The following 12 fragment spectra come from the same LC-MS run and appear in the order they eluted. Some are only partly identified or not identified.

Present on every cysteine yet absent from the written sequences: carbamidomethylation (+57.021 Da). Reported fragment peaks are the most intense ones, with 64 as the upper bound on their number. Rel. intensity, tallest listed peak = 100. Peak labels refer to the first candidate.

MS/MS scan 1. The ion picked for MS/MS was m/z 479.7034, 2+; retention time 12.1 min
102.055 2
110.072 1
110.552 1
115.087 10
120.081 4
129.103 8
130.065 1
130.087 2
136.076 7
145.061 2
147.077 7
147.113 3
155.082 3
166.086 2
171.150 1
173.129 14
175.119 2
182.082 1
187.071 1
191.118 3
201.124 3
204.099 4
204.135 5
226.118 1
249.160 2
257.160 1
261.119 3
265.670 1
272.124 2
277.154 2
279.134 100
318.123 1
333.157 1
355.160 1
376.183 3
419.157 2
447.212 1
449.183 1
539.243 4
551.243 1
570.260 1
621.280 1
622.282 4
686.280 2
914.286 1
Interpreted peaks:
  147.113 y1
  204.135 y2
  376.183 y4
  539.243 y5
  686.280 y6
  272.124 b3
  419.157 b4
  129.103 y1-H2O
  130.087 y1-NH3
  261.119 y5-H2O²⁺
  622.282 y6-CH4SO
  355.160 b4-CH4SO
  145.061 a2
  136.076 Imm-Y
Sequences that fit:
- DGVM[Oxidation]YGDGK picked at isotope +1 (prob. 0.85)
Precursor neutral mass: 957.392 Da (M+1 peak)

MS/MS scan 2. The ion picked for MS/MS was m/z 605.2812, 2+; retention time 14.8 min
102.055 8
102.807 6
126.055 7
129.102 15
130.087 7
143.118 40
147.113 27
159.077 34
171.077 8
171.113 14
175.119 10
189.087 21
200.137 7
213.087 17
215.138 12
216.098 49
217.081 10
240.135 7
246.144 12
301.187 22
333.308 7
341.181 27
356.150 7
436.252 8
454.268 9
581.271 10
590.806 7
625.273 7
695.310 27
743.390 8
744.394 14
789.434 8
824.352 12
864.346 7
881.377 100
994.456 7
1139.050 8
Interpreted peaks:
  175.119 y1
  581.271 y5
  695.310 y6
  824.352 y7
  881.377 y8
  994.456 y9
  159.077 b2
  216.098 b3
  864.346 y8-NH3
  143.118 GI-CO internal
  171.113 GI internal
  102.055 Imm-E
Sequences that fit:
- TGGIGENSSMTR (prob. 0.99)
Precursor error: +1.9 ppm
Precursor neutral mass: 1208.548 Da

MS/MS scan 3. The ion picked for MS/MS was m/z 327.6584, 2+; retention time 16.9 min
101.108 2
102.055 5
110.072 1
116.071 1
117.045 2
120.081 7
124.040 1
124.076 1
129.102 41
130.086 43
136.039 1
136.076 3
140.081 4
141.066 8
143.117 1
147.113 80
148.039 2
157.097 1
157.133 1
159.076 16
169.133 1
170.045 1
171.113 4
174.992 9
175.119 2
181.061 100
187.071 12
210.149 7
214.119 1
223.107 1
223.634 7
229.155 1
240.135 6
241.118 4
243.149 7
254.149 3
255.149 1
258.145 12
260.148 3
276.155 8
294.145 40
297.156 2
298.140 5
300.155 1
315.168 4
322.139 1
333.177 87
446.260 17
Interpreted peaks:
  276.155 y3
  333.177 y4
  159.076 b2
  322.139 b3
  258.145 y3-H2O
  315.168 y4-H2O
  141.066 b2-H2O
  294.145 a3
  136.076 Imm-Y
Sequences that fit:
- GTYGAVS (prob. 0.65)
Precursor neutral mass: 653.302 Da

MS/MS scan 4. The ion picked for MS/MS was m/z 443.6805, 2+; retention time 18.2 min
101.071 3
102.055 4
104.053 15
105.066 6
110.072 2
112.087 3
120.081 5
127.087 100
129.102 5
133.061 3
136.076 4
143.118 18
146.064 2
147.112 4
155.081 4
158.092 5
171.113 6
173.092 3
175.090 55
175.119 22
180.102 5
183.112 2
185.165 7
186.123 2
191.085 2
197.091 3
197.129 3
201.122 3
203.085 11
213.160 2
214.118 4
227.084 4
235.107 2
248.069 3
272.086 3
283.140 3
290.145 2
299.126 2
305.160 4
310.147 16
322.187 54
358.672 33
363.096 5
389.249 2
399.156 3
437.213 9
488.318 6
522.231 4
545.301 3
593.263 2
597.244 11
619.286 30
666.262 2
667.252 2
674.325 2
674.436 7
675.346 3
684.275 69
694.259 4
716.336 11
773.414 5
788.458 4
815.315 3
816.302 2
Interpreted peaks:
  175.119 y1
  322.187 y2
  437.213 y3
  597.244 y4
  299.126 y4²⁺
  684.275 y5
  815.315 y6
  203.085 b2
  158.092 y1-NH3
  305.160 y2-NH3
  666.262 y5-H2O
  667.252 y5-NH3
  399.156 y6-H2O²⁺
  175.090 a2
  248.069 SC internal
  363.096 SCD internal
  104.053 Imm-M
  112.087 Imm-R-NH3
  120.081 Imm-F
Sequences that fit:
- AMSCDFR (prob. 0.99)
Precursor error: -1.0 ppm
Precursor neutral mass: 885.346 Da

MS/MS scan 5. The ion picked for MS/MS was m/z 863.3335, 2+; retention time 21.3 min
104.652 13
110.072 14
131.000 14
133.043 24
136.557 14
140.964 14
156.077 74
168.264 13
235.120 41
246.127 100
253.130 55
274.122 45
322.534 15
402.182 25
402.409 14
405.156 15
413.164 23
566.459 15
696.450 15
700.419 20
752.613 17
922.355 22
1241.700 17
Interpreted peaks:
  156.077 y1
  253.130 y2
  413.164 y3
  922.355 y7
  274.122 b2
  402.182 b3
  235.120 y2-H2O
  133.043 a1
  246.127 a2
  110.072 Imm-H
Sequences that fit:
- CIQCNQCSYVCPH (prob. 0.99)
Precursor error: -0.2 ppm
Precursor neutral mass: 1724.652 Da

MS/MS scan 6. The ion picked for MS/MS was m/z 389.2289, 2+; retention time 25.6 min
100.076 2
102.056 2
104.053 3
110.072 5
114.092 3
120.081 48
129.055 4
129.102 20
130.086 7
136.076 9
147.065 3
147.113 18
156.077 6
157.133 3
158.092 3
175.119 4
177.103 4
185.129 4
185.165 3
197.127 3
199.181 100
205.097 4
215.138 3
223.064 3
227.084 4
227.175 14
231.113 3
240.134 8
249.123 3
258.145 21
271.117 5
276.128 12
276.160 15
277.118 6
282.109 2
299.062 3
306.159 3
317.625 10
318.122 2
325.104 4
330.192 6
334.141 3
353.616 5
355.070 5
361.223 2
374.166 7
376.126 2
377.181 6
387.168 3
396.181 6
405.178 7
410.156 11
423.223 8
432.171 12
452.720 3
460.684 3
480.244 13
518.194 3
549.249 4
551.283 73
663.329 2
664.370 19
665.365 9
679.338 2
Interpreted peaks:
  147.113 y1
  423.223 y3
  480.244 y4
  551.283 y5
  664.370 y6
  227.175 b2
  129.102 y1-H2O
  130.086 y1-NH3
  258.145 y2-H2O
  199.181 a2
  157.133 IA-CO internal
  177.103 GF-CO internal
  185.129 IA internal
  205.097 GF internal
  249.123 FE-CO internal
  277.118 FE internal
  334.141 GFE internal
  405.178 AGFE internal
  102.056 Imm-E
  120.081 Imm-F
Sequences that fit:
- LIAGFEK (prob. 0.99)
Precursor error: +0.0 ppm
Precursor neutral mass: 776.443 Da

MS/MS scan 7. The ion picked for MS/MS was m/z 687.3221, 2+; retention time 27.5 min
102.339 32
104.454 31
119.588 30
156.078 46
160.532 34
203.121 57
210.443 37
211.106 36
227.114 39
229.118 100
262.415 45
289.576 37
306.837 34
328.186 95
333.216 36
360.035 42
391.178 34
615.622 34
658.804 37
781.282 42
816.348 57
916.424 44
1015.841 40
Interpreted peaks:
  156.078 y1
  227.114 y2
  816.348 y9
  229.118 b2
  328.186 b3
  211.106 b2-H2O
Sequences that fit:
- EVVMVGASTGTDAH (prob. 0.90)
Precursor error: +0.3 ppm
Precursor neutral mass: 1372.630 Da

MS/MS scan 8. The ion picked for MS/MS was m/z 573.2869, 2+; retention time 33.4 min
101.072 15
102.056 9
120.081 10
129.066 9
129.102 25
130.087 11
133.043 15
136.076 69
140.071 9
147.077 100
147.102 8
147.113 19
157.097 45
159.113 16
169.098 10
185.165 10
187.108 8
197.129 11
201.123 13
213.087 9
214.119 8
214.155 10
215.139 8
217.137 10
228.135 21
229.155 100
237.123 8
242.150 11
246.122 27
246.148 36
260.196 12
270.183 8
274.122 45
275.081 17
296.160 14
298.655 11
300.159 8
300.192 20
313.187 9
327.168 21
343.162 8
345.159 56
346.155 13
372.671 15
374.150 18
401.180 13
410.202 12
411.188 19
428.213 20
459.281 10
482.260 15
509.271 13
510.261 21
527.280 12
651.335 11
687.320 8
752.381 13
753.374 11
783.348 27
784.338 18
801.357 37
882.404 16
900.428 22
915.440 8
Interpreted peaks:
  147.077 y2
  246.148 y3
  242.150 b2
  313.187 b3
  428.213 b4
  527.280 b5
  687.320 b6
  801.357 b8
  900.428 b9
  129.066 y2-H2O
  228.135 y3-H2O
  296.160 b3-NH3
  410.202 b4-H2O
  411.188 b4-NH3
  509.271 b5-H2O
  510.261 b5-NH3
  783.348 b8-H2O
  784.338 b8-NH3
  882.404 b9-H2O
  101.072 a1
  214.155 a2
  214.119 GGV internal
  275.081 CGG internal
  374.150 VCGG internal
  133.043 Imm-C(cam)
Sequences that fit:
- QLADVCGGVVGA (prob. 0.99)
Precursor error: +4.0 ppm
Precursor neutral mass: 1144.559 Da

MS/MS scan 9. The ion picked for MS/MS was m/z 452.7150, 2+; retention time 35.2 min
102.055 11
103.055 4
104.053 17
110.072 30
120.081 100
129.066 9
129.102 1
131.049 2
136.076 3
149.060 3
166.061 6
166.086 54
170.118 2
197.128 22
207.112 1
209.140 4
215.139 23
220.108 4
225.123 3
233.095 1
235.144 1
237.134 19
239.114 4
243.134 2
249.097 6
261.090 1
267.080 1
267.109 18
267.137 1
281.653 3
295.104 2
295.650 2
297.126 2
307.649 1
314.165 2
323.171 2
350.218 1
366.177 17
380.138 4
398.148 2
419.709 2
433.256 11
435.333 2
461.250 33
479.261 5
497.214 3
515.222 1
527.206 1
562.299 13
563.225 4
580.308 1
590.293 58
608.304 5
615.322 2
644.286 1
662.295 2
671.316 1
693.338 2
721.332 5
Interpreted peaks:
  166.086 y1
  297.126 y2
  563.225 y4
  662.295 y5
  243.134 b2
  479.261 b4
  608.304 b5
  644.286 y5-H2O
  225.123 b2-H2O
  461.250 b4-H2O
  590.293 b5-H2O
  295.650 b5-H2O²⁺
  721.332 b6-H2O
  102.055 a1
  215.139 a2
  580.308 a5
  209.140 VH-CO internal
  233.095 EM-CO internal
  237.134 VH internal
  239.114 HE-CO internal
  249.097 HE-H2O internal
  261.090 EM internal
  267.109 HE internal
  350.218 IVH internal
  366.177 VHE internal
  380.138 HEM-H2O internal
  398.148 HEM internal
  497.214 VHEM internal
  104.053 Imm-M
  110.072 Imm-H
  120.081 Imm-F
Sequences that fit:
- EIVHEMF (prob. 0.95)
Precursor error: -0.7 ppm
Precursor neutral mass: 903.415 Da

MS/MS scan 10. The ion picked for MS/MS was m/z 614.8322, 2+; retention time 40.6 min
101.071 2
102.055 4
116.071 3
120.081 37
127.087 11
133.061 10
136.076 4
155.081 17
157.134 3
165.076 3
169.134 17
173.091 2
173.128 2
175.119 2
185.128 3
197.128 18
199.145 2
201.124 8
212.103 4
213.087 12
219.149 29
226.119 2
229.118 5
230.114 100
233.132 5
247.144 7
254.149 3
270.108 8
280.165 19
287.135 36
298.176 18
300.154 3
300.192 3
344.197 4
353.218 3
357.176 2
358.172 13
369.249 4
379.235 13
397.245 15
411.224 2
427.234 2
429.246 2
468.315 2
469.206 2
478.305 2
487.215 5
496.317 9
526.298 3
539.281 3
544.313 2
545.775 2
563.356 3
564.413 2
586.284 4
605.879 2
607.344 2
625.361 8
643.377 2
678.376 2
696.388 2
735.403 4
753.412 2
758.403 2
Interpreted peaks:
  133.061 y1
  230.114 y2
  287.135 y3
  358.172 y4
  487.215 y5
  586.284 y6
  247.144 b2
  344.197 b3
  544.313 b5
  643.377 b6
  212.103 y2-H2O
  213.087 y2-NH3
  270.108 y3-NH3
  469.206 y5-H2O
  526.298 b5-H2O
  219.149 a2
  127.087 GP-CO internal
  155.081 GP internal
  169.134 VP-CO internal
  173.128 VT-CO internal
  197.128 VP internal
  199.145 VV internal
  201.124 VT internal
  226.119 AGP internal
  229.118 VE internal
  280.165 PVT-H2O internal
  298.176 PVT internal
  300.154 VEA internal
  300.192 VTV internal
  357.176 VEAG internal
  397.245 VPVT internal
  496.317 PVTVV internal
  102.055 Imm-E
  120.081 Imm-F
Sequences that fit:
- FVPVTVVEAGPN (prob. 0.99)
Precursor error: -0.1 ppm
Precursor neutral mass: 1227.650 Da

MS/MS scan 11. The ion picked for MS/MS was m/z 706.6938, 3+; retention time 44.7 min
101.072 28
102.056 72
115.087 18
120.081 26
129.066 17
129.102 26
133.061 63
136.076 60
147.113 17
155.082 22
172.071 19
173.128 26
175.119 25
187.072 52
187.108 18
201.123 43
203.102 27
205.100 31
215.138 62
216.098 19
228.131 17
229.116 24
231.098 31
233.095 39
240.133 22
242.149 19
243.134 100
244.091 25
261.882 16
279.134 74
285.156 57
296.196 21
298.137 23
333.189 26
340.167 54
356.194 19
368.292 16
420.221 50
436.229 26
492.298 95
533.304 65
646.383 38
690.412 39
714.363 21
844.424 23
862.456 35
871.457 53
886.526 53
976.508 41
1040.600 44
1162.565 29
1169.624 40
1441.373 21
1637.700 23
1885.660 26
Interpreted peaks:
  175.119 y1
  333.189 y3
  420.221 y4
  533.304 y5
  646.383 y6
  862.456 y8
  976.508 y9
  1162.565 y11
  201.123 b2
  296.196 b3-H2O
  173.128 a2
  101.072 Imm-Q
  102.056 Imm-E
Sequences that fit:
- VTLQGNTEIGENSEILSGTR (prob. 0.90)
Precursor error: -0.2 ppm
Precursor neutral mass: 2117.060 Da

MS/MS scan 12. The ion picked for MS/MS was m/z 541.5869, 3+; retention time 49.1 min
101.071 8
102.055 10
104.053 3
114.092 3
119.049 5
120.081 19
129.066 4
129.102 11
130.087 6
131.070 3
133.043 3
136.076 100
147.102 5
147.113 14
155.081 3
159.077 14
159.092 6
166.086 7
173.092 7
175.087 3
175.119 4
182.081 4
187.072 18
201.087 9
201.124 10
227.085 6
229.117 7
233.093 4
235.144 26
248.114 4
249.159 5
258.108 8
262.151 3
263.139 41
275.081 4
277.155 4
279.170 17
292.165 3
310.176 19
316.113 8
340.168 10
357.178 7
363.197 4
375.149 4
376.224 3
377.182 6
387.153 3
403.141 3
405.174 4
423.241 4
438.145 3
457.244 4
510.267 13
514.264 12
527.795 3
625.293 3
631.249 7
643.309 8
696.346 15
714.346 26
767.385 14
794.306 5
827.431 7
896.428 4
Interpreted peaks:
  147.113 y1
  310.176 y2
  457.244 y3
  514.264 y4
  643.309 y5
  714.346 y6
  827.431 y7
  229.117 b2
  357.178 b3
  631.249 b5
  794.306 b6
  129.102 y1-H2O
  130.087 y1-NH3
  292.165 y2-H2O
  625.293 y5-H2O
  201.124 a2
  159.077 EG-CO internal
  173.092 AE-CO internal
  187.072 EG internal
  201.087 AE internal
  249.159 YL-CO internal
  258.108 EQ internal
  275.081 CN internal
  277.155 YL internal
  403.141 QCN internal
  405.174 AEGF internal
  438.145 CNY internal
  101.071 Imm-Q
  102.055 Imm-E
  120.081 Imm-F
  133.043 Imm-C(cam)
  136.076 Imm-Y
Sequences that fit:
- VEQCNYLAEGFYK picked at isotope +2 (prob. 0.99)
Precursor neutral mass: 1621.739 Da (M+2 peak)

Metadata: The sample was digested using trypsin. These are HCD spectra acquired on Q Exactive HF.